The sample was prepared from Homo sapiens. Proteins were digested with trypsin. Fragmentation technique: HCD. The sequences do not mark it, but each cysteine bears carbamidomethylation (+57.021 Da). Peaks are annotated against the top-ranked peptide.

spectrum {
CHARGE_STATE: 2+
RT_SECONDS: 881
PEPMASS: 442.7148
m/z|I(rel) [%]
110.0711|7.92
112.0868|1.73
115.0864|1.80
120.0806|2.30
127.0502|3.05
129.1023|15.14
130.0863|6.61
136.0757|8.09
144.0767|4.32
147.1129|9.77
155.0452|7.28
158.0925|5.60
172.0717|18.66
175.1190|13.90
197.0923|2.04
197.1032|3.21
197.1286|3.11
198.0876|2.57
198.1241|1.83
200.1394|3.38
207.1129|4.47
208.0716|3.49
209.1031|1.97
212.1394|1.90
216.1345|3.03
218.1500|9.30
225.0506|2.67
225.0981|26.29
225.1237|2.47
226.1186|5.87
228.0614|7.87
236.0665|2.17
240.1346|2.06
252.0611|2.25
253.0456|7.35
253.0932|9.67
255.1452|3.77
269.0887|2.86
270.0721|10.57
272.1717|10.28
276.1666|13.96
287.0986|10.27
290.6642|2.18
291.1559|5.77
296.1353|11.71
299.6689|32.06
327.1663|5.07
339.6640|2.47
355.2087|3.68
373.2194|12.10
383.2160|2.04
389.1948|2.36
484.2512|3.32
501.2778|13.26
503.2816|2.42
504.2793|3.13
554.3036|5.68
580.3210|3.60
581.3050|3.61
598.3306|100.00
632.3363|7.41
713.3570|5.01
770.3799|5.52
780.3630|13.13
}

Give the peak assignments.
y(5): 598.33
y(5)²⁺: 299.67
b(2): 172.07
y(1): 175.12
y(4): 501.28
y(3): 373.22
b(3)-NH3: 270.07
y(2): 272.17
b(3): 287.10
b(2)-NH3: 155.05
int PQ: 226.12
y(5)-NH3²⁺: 291.16
y(1)-NH3: 158.09
y(7): 770.38
int PQT: 327.17
y(6): 713.36
a(2): 144.08
y(2)-NH3: 255.15
y(3)-H2O: 355.21
y(5)-NH3: 581.31
y(5)-H2O: 580.32
y(4)-NH3: 484.25
b(3)-H2O: 269.09
y(5)-H2O²⁺: 290.66
int PQ-CO: 198.12
imm. R-NH3: 112.09

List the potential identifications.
{"NGDPQTPR": 0.99}